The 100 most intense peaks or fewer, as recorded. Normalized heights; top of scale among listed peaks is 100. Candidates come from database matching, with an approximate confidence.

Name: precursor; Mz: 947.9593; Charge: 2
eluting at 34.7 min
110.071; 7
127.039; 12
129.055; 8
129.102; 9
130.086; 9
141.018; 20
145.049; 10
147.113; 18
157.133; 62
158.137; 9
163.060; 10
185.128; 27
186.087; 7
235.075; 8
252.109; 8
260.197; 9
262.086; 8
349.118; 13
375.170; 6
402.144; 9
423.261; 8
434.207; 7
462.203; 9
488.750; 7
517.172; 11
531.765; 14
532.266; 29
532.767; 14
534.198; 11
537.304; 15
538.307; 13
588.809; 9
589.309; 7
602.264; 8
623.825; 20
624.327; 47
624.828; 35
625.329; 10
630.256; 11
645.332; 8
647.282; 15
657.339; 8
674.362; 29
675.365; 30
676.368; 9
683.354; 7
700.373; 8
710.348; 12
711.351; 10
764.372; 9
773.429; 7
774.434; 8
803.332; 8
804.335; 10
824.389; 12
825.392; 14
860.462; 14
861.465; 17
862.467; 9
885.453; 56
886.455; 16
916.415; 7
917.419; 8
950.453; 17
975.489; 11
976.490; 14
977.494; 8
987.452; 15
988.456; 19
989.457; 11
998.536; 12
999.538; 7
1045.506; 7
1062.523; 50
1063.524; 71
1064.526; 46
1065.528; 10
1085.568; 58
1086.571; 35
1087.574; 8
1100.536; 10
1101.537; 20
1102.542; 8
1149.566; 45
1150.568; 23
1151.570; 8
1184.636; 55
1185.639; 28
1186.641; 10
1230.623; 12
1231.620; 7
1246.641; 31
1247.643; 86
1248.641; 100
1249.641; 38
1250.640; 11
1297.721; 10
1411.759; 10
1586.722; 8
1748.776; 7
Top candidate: NASM(ox)NIVSIGQGGLGM(ox)GTR
Posterior probability: 0.99
Close rivals: n/a
Mods: oxidation on M4 and oxidation on M16
Chemical formula: C75H131N25O28S2
Theoretical neutral mass: 1893.9037 Da
Error: +0.2 ppm
Cleavages seen: 6 of 18
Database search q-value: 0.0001
Precursor neutral mass: 1893.904 Da
Order taken from the database: N1-A2, S3-N5, I9-Q11, G12-R19
Fragment annotation: b(2) at 186.087; int(GM(ox)G) at 262.086; int(SM(ox)N) at 349.118; int(M(ox)NI) at 375.170; b(4)-H2O at 402.144; int(SM(ox)NI) at 462.203; b(5)-NH3 at 517.172; y(11)^2 at 531.765; b(5) at 534.198; b(6)-NH3 at 630.256; b(6) at 647.282; y(8)-CH4SO at 700.373; y(8) at 764.372; y(10)-CH4SO at 885.453; y(10)-CH4SO isotope at 886.455; y(11)-CH4SO at 998.536; y(11)-CH4SO isotope at 999.538; y(11)-NH3 at 1045.506; y(11) at 1062.523; y(12)-CH4SO at 1085.568; y(12)-CH4SO isotope at 1086.571; y(12)-CH4SO 2nd isotope at 1087.574; y(12) at 1149.566; y(12) isotope at 1150.568; y(12) 2nd isotope at 1151.570; y(13)-CH4SO at 1184.636; y(13)-CH4SO isotope at 1185.639; y(13)-CH4SO 2nd isotope at 1186.641; y(13)-H2O at 1230.623; y(13)-H2O isotope at 1231.620; y(13) at 1248.641; y(13) isotope at 1249.641; y(13) 2nd isotope at 1250.640; y(14)-CH4SO at 1297.721; y(15)-CH4SO at 1411.759

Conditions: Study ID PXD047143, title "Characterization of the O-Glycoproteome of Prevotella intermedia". Species of origin: Prevotella intermedia ATCC 25611 = DSM 20706. Conditions of this sample: strain: ATCC 25611. The proteins underwent trypsin digestion. Measurements were performed with Orbitrap Fusion Lumos as the instrument.